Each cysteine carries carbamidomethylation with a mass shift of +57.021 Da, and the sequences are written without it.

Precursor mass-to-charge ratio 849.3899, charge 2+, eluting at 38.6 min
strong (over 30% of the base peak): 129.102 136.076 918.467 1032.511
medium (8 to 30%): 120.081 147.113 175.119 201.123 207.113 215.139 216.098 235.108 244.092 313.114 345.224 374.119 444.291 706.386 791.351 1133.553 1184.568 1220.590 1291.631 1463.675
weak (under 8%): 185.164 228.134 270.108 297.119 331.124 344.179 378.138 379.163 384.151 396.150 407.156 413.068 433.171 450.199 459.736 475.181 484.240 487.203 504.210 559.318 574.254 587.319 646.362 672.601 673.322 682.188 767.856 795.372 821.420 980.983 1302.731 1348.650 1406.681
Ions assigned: y8 (918.467); Y immonium (136.076); y9 (1032.511); y11 (1220.590); internal AN(deam)G (244.092); y10 (1133.553); y6 (706.386); a2 (207.113); y1 (175.119); F immonium (120.081); y4 (444.291); b2 (235.108); y3 (345.224); internal TN (216.098); y14 (1463.675); y12 (1291.631); y7 (821.420); a4 (379.163); internal PDFDVV (673.322); y15++ (767.856); y5 (559.318); internal N(deam)GAS (331.124); internal PDFDV (574.254); y13 (1348.650); b4 (407.156); y8++ (459.736); internal PDFD (475.181)
Leading candidate: YAN(deam)GASTNPDFDVVAR
Certainty: 99%
Modifications: deamidation on N3 | Precursor error: -2.4 ppm | Explained intensity: 73% | Backbone bonds with an ion: 14 of 15 | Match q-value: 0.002 | Neutral mass: 1696.765 Da

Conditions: Digestion of the proteins employed trypsin. For these measurements the instrument was Q Exactive HF.